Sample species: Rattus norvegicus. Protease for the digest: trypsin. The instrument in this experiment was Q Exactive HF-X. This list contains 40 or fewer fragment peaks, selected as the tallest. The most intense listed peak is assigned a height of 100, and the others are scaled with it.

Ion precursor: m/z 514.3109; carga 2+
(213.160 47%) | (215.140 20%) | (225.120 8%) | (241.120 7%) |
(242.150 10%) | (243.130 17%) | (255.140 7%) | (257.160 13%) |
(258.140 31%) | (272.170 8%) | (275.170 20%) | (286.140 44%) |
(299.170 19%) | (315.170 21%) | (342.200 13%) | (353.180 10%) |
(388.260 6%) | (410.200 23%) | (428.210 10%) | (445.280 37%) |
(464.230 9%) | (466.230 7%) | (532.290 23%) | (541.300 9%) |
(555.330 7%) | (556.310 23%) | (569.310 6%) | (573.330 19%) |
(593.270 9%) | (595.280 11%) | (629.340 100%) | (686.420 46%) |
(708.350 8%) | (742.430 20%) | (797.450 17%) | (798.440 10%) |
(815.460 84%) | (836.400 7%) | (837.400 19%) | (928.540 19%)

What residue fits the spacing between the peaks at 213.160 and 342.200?
The gap equals 129.040 and corresponds to glutamate (E), which has a residue mass of 129.043.

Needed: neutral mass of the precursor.
First m/z − 1.00728, then × 2: 1026.607 Da.

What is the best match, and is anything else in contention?
VLELQGLQK
How sure: confident

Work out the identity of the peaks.
b2 = 213.160; int LQ = 242.150; y2-H2O = 257.160; y2-NH3 = 258.140; y2 = 275.170; int LQG = 299.170; b3 = 342.200; y3 = 388.260; int ELQG = 428.210; y4 = 445.280; y5-NH3 = 556.310; y5 = 573.330; y6 = 686.420; y7-H2O = 797.450; y7-NH3 = 798.440; y7 = 815.460; y8 = 928.540

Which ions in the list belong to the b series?
b2 and b3.

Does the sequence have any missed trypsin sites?
There are none.

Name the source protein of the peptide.
Glucosidase II alpha subunit (Ganab, D3ZAN3), residues 88 to 96.

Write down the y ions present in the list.
y2, y3, y4, y5, y6, y7 and y8.